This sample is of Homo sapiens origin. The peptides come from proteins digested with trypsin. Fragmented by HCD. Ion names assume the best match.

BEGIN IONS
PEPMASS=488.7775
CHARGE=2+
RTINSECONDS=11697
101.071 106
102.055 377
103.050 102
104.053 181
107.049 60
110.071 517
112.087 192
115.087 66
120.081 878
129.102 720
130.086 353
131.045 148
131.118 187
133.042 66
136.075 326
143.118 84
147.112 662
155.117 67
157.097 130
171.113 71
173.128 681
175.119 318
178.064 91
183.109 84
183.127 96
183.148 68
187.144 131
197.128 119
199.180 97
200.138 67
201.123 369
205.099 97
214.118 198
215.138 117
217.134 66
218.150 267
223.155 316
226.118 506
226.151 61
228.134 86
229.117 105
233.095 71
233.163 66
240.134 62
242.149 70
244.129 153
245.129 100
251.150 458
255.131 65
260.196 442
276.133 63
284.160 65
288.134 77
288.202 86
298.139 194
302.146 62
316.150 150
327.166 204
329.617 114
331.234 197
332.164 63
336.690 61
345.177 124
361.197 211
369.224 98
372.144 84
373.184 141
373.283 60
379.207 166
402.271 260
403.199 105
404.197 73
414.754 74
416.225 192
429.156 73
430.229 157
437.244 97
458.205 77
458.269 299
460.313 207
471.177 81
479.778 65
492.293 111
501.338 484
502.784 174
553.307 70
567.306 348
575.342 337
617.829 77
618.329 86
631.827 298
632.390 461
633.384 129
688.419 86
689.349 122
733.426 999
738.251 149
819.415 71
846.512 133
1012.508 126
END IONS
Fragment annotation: 103.050: a1, 104.053: immonium M, 129.102: y1-H2O, 130.086: y1-NH3, 131.045: b1, 147.112: y1, 200.138: y2-H2O, 201.123: y2-NH3, 218.150: y2, 226.118: b2-H2O, 244.129: b2, 327.166: b3-H2O, 331.234: y3, 332.164: int TMV, 345.177: b3, 402.271: y4, 403.199: int TMVA, 414.754: y8-H2O++, 458.205: b4-H2O, 479.778: precursor-H2O++, 501.338: y5, 733.426: y7, 846.512: y8
Matches:
#1 [Carbamyl]-SLTMVALAK (0.99)
Modifications: carbamylation on the N-terminus
Molecular formula: C42H77N11O13S
Error: -1.9 ppm
Intensity explained: 33%
Bonds covered: 8 of 8
Protein: Serine beta-lactamase-like protein LACTB, mitochondrial (LACTB, P83111)
Protein positions: 168-176
Taxon: Homo sapiens
Observed mass: 975.540 Da
Stretches of unproven order: none